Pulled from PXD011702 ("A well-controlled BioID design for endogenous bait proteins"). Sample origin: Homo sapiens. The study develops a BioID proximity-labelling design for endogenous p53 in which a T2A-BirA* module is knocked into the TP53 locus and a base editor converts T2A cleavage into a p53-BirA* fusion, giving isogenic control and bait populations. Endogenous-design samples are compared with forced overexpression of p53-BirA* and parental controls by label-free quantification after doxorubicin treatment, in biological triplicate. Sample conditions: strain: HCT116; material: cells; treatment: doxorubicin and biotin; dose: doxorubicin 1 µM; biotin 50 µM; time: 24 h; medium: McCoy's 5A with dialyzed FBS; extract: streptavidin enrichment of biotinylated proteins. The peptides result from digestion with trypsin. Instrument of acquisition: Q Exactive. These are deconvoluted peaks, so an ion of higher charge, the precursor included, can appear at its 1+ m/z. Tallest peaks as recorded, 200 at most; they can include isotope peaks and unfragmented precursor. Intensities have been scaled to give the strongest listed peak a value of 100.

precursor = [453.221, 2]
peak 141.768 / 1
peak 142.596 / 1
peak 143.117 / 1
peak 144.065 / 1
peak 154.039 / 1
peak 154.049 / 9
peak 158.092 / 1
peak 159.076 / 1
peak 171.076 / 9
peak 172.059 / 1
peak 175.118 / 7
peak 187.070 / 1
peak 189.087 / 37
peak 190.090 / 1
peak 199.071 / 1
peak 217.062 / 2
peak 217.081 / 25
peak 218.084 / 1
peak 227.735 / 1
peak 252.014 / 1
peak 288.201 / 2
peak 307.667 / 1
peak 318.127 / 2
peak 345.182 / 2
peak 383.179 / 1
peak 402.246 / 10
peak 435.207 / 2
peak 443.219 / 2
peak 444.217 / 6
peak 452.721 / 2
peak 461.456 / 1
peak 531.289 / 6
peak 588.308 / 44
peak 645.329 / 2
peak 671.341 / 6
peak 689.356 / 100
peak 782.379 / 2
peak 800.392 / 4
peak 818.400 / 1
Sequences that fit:
#1 SETGENIR, confident, 99%
Mods: none | Molecular formula: C35H60N12O16 | Cleavages seen: 7 of 7 | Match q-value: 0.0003 | Source protein: Stress-70 protein, mitochondrial (HSPA9, P38646) | Order not shown by the fragments: none
Peaks accounted for: 175.118 [y1+], 288.201 [y2+], 402.246 [y3+], 531.289 [y4+], 588.308 [y5+], 689.356 [y6+], 345.182 [y6++], 818.400 [y7+], 217.081 [b2+], 318.127 [b3+], 158.092 [y1-NH3+], 671.341 [y6-H2O+], 800.392 [y7-H2O+], 199.071 [b2-H2O+], 189.087 [a2+], 444.217 [precursor-H2O++], 159.076 [internal TG], 187.070 [internal GE], 190.090 [a2+ 13C], 218.084 [b2+ 13C]